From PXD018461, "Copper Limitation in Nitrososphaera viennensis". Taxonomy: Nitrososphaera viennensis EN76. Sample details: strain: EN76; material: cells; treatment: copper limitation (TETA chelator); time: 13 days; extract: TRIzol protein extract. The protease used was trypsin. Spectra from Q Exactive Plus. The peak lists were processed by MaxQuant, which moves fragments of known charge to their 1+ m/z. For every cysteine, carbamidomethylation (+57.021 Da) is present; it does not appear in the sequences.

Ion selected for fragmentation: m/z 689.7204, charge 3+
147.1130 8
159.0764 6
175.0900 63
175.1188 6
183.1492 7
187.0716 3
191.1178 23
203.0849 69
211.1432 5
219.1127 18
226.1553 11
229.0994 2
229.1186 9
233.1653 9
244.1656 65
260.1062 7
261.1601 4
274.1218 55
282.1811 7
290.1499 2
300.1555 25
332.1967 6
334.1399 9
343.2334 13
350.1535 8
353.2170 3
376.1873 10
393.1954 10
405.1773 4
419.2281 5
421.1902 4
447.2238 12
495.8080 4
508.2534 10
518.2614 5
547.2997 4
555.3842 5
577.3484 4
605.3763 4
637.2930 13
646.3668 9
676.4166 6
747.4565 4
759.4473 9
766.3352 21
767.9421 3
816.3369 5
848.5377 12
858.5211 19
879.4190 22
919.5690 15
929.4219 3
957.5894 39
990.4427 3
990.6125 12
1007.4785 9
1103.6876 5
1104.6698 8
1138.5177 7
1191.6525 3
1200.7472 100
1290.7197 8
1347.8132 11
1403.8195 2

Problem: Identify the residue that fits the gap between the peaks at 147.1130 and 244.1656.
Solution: The gap equals 97.0526 and corresponds to proline (P), which has a residue mass of 97.0528.

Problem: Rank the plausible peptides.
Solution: AMAFLDAFPLAAGHVLVVPK
Probability correct: 0.99
Alternative assignments: none

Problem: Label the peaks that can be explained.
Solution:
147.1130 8 y1
159.0764 6 internal DA-CO
175.0900 63 a2
175.1188 6 ?
183.1492 7 internal PL-CO
187.0716 3 internal DA
191.1178 23 internal AF-CO
203.0849 69 b2
211.1432 5 internal PL
219.1127 18 internal AF
226.1553 11 y2-H2O
229.0994 2 ?
229.1186 9 internal LD
233.1653 9 internal FL-CO
244.1656 65 y2
260.1062 7 ?
261.1601 4 internal FL
274.1218 55 b3
282.1811 7 internal PLA
290.1499 2 ?
300.1555 25 internal LDA
332.1967 6 internal AFL
334.1399 9 internal DAF
343.2334 13 y3
350.1535 8 internal MAF
353.2170 3 internal PLAA
376.1873 10 internal FLD
393.1954 10 a4
405.1773 4 ?
419.2281 5 ?
421.1902 4 b4
447.2238 12 internal AFLD
495.8080 4 y10^2
508.2534 10 ?
518.2614 5 ?
547.2997 4 internal PLAAGH
555.3842 5 y5
577.3484 4 ?
605.3763 4 ?
637.2930 13 ?
646.3668 9 ?
676.4166 6 ?
747.4565 4 ?
759.4473 9 ?
766.3352 21 ?
767.9421 3 ?
816.3369 5 ?
848.5377 12 y8
858.5211 19 ?
879.4190 22 ?
919.5690 15 y9
929.4219 3 ?
957.5894 39 ?
990.4427 3 ?
990.6125 12 y10
1007.4785 9 ?
1103.6876 5 y11
1104.6698 8 ?
1138.5177 7 ?
1191.6525 3 ?
1200.7472 100 y12
1290.7197 8 ?
1347.8132 11 y13
1403.8195 2 ?

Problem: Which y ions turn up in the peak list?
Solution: y1, y2, y3, y5, y8, y9, y10, y11, y12 and y13.

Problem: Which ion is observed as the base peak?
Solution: Ion: y12. m/z: 1200.7472. Corresponds to the last 12 residues (PLAAGHVLVVPK), charge 1+.

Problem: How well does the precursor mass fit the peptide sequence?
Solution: The deviation from the calculated m/z of 689.7202 is +0.3 ppm.

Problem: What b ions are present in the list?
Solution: b2, b3 and b4.